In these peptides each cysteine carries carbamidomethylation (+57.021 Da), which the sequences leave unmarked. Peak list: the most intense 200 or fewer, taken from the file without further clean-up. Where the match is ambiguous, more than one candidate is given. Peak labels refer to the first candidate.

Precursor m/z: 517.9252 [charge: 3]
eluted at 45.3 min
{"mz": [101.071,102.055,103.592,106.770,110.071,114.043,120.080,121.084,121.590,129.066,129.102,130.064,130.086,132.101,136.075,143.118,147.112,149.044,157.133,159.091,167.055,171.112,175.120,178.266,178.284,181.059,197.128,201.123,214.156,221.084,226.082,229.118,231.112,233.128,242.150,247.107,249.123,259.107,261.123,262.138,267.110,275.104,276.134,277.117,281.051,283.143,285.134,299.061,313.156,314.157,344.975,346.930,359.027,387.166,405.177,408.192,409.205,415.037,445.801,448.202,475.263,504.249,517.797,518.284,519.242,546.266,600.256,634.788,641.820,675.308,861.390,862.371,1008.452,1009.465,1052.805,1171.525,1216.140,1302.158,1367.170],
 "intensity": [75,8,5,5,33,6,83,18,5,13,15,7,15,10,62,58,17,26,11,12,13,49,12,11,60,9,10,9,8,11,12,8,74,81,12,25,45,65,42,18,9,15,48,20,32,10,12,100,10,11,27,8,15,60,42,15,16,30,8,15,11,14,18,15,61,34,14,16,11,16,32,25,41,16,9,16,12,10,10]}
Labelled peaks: 102.055 (imm. E) | 110.071 (imm. H) | 120.080 (imm. F) | 121.084 (imm. F isotope) | 129.102 (y(1)-H2O) | 130.086 (y(1)-NH3) | 136.075 (imm. Y) | 143.118 (a(2)) | 147.112 (y(1)) | 159.091 (imm. W) | 171.112 (b(2)) | 262.138 (y(2)) | 408.192 (internal PYF) | 409.205 (y(3)) | 546.266 (y(4)) | 600.256 (internal FWEH) | 634.788 (y(9)²⁺) | 675.308 (y(5)) | 861.390 (y(6)) | 1008.452 (y(7)) | 1171.525 (y(8))
Possible peptides: {"VALPYFWEHFDK": 0.99}
PTMs: none
Molecular formula: C78H102N16O18
Error: -1.3 ppm
Explained intensity: 30%
Bond coverage: 10 of 11
Protein's organism: Homo sapiens
Observed mass: 1550.754 Da

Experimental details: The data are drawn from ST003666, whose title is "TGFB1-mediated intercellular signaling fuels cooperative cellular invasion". Sample organism: Homo sapiens. Sample details: material: conditioned medium; strain: follower subpopulation. The proteins underwent trypsin digestion. Spectra from Thermo Orbitrap Fusion Lumos Tribrid, fragmentation method HCD.